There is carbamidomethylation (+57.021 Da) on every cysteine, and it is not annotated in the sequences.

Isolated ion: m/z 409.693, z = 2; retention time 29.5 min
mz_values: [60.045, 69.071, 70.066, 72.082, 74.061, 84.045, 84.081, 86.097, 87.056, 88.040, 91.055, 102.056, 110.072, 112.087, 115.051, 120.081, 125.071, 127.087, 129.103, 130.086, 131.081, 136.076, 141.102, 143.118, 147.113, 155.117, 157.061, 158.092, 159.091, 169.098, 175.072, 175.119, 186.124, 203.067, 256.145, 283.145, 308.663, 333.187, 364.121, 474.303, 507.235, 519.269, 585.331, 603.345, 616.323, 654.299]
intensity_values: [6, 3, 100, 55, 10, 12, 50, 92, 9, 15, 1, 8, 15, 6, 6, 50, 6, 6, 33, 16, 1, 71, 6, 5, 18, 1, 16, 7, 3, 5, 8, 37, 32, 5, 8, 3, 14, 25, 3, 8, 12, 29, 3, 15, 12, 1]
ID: SDPWSAR
Assignment confidence: 98%
Alternative assignments: none
Molecular formula: C35H51N11O12 | Intensity explained: 31% | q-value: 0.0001 | Observed mass: 817.371 Da
Labelled peaks: a1 (60.045) | P immonium (70.066) | D immonium (88.040) | R-NH3 immonium (112.087) | y1-NH3 (158.092) | W immonium (159.091) | a2 (175.072) | y1 (175.119) | b2 (203.067) | y5 2+ (308.663) | y3 (333.187) | y4 (519.269) | y5 (616.323)

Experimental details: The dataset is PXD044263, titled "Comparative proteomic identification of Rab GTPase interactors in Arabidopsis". The specimen is from Arabidopsis thaliana. Liquid-grown seedling roots treated with NAA; DTSSP crosslinking, microsome solubilisation in CHAPS, anti-GFP magnetic bead co-IP; short SDS-PAGE, in-gel trypsin digestion; C18 nanoLC 60 min gradient, Q Exactive HF, top-12 HCD. Experimental condition: strain: Col-0; material: roots; treatment: naphthyl acetic acid; dose: 5 µM; time: 3 days after treatment (17 days growth); medium: 0.3x Murashige and Skoog, 1% sucrose, liquid; extract: anti-GFP co-immunoprecipitation of crosslinked microsomes. Protein digestion was performed with trypsin.